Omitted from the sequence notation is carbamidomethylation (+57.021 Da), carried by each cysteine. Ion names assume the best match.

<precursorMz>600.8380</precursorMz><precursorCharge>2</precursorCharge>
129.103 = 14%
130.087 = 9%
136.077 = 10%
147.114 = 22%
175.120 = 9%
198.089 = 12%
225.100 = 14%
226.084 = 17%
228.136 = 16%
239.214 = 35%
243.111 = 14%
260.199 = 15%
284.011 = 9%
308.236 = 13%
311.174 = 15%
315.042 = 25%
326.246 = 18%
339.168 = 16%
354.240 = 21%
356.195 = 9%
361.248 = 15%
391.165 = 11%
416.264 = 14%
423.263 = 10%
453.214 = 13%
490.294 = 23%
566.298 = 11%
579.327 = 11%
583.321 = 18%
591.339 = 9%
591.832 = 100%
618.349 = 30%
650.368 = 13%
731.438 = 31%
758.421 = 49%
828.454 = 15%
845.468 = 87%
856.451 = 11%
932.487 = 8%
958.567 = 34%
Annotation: 147.114 [y1], 260.199 [y2], 361.248 [y3], 490.294 [y4], 618.349 [y5], 731.438 [y6], 845.468 [y7], 958.567 [y8], 243.111 [b2], 356.195 [b3], 583.321 [b5], 129.103 [y1-H2O], 130.087 [y1-NH3], 828.454 [y7-NH3], 225.100 [b2-H2O], 226.084 [b2-NH3], 339.168 [b3-NH3], 453.214 [b4-NH3], 566.298 [b5-NH3], 591.832 [precursor-H2O^2+], 228.136 [internal-NL]
Top hit: QNLNLQETLK
Probability correct: 99%
Monoisotopic mass: 1199.6510 Da
Explained intensity: 63%
Bonds covered: 8 of 9
Organism: Homo sapiens
Neutral mass: 1199.661 Da

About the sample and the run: The material is from Homo sapiens. Precursors were fragmented using HCD.